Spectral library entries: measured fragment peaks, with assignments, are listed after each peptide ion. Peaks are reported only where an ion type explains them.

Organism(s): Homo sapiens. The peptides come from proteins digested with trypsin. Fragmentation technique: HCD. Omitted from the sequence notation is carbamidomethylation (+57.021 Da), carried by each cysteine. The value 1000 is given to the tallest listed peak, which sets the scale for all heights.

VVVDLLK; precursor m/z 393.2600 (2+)
```
- mz 129.103 | height 122 | ann y1-H2O
- mz 130.087 | height 87 | ann y1-NH3
- mz 147.113 | height 186 | ann y1
- mz 171.150 | height 1000 | ann a2
- mz 187.108 | height 12 | ann internal VD-CO
- mz 199.145 | height 214 | ann b2
- mz 199.181 | height 43 | ann internal LL-CO
- mz 201.124 | height 40 | ann internal DL-CO
- mz 215.103 | height 89 | ann internal VD
- mz 227.176 | height 24 | ann internal LL
- mz 229.119 | height 67 | ann internal DL
- mz 242.187 | height 55 | ann y2-H2O
- mz 260.197 | height 242 | ann y2
- mz 314.172 | height 130 | ann internal VVD
- mz 328.187 | height 543 | ann internal VDL
- mz 342.203 | height 66 | ann internal DLL
- mz 373.282 | height 264 | ann y3
- mz 427.256 | height 61 | ann internal VVDL
- mz 441.272 | height 78 | ann internal VDLL
- mz 471.282 | height 11 | ann y4-NH3
- mz 488.309 | height 152 | ann y4
- mz 569.368 | height 21 | ann y5-H2O
- mz 587.378 | height 654 | ann y5
- mz 686.446 | height 189 | ann y6
```
Reliability: very strong

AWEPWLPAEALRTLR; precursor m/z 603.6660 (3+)
```
- mz 159.091 | height 71 | ann imm(W)
- mz 175.119 | height 57 | ann y1
- mz 230.128 | height 186 | ann a2
- mz 256.144 | height 68 | ann internal PW-CO
- mz 258.123 | height 329 | ann b2
- mz 284.139 | height 184 | ann internal PW
- mz 365.239 | height 16 | ann y6²⁺
- mz 387.166 | height 42 | ann b3
- mz 397.222 | height 51 | ann internal PWL
- mz 474.945 | height 100 | ann y12³⁺
- mz 475.279 | height 111 | ann y12³⁺ isotope
- mz 505.293 | height 20 | ann y9-NH3²⁺
- mz 513.806 | height 395 | ann y9²⁺
- mz 570.348 | height 172 | ann y10²⁺
- mz 663.386 | height 146 | ann y11²⁺
- mz 703.406 | height 21 | ann y12-NH3²⁺
- mz 711.913 | height 956 | ann y12²⁺
- mz 712.414 | height 1000 | ann y12²⁺ isotope
- mz 729.473 | height 16 | ann y6
- mz 767.428 | height 94 | ann y13-H2O²⁺
- mz 776.433 | height 164 | ann y13²⁺
- mz 776.935 | height 215 | ann y13²⁺ isotope
- mz 1009.581 | height 79 | ann y9-NH3
- mz 1026.605 | height 80 | ann y9
```
Reliability: very strong

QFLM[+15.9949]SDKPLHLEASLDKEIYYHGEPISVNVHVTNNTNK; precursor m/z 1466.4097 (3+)
```
- mz 129.103 | height 37 | ann y1-H2O
- mz 248.140 | height 37 | ann a2
- mz 276.135 | height 72 | ann b2
- mz 372.193 | height 134 | ann b3-NH3
- mz 389.222 | height 110 | ann b3
- mz 476.246 | height 34 | ann y4
- mz 519.228 | height 92 | ann b4-NH3
- mz 590.290 | height 117 | ann y5
- mz 674.316 | height 77 | ann y6-NH3
- mz 691.338 | height 421 | ann y6
- mz 720.305 | height 71 | ann b6-H2O
- mz 721.296 | height 61 | ann b6-NH3
- mz 738.315 | height 77 | ann b6
- mz 790.407 | height 136 | ann y7
- mz 910.446 | height 61 | ann y8-NH3
- mz 927.468 | height 243 | ann y8
- mz 930.473 | height 101 | ann y17²⁺
- mz 1012.005 | height 63 | ann y18²⁺
- mz 1093.542 | height 115 | ann y19²⁺
- mz 1098.075 | height 33 | ann b19-NH3²⁺
- mz 1140.576 | height 102 | ann y10
- mz 1141.569 | height 121 | ann y20-NH3²⁺
- mz 1150.096 | height 45 | ann y20²⁺
- mz 1239.646 | height 60 | ann y11
- mz 1261.129 | height 77 | ann b21-NH3²⁺
- mz 1270.150 | height 76 | ann y22-NH3²⁺
- mz 1278.661 | height 171 | ann y22²⁺
- mz 1309.664 | height 63 | ann b11-NH3
- mz 1326.682 | height 153 | ann b11
- mz 1329.657 | height 99 | ann b22-NH3²⁺
- mz 1358.169 | height 33 | ann b23-NH3²⁺
- mz 1422.705 | height 151 | ann b24-NH3²⁺
- mz 1431.196 | height 77 | ann b24²⁺
- mz 1436.230 | height 33 | ann y25²⁺
- mz 1445.064 | height 152 | ann prec-CH4SO³⁺
- mz 1445.399 | height 471 | ann prec-CH4SO³⁺ isotope
- mz 1460.406 | height 166 | ann prec-H2O³⁺
- mz 1460.730 | height 1000 | ann prec-NH3³⁺
- mz 1527.761 | height 63 | ann b26-NH3²⁺
- mz 1536.810 | height 453 | ann y14
- mz 1665.869 | height 58 | ann y15
- mz 1722.880 | height 192 | ann y16
- mz 1723.874 | height 222 | ann y16 isotope
- mz 1757.902 | height 72 | ann y31-NH3²⁺
- mz 1766.399 | height 177 | ann y31²⁺
- mz 1824.901 | height 72 | ann b16-NH3
- mz 1830.476 | height 41 | ann y32²⁺
- mz 1841.907 | height 55 | ann b16
- mz 1842.920 | height 82 | ann y17-NH3
- mz 1859.946 | height 84 | ann y17
```
Reliability: very strong